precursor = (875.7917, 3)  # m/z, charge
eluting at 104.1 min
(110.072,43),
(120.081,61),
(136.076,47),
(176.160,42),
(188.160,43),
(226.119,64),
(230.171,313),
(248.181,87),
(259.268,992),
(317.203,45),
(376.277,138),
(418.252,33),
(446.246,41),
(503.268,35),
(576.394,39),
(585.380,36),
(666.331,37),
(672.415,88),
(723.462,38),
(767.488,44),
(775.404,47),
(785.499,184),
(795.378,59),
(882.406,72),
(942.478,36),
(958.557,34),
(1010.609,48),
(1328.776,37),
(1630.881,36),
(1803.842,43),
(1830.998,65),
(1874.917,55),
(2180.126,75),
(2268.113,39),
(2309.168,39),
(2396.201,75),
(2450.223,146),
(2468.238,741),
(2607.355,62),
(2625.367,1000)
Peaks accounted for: -
Peptide call: unknown

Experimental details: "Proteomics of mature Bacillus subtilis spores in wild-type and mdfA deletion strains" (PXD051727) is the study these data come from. Taxonomy: Bacillus subtilis PY79. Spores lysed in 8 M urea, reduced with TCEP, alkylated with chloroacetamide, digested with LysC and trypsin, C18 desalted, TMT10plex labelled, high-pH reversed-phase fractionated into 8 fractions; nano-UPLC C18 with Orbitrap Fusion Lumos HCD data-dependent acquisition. Digestion protease: trypsin.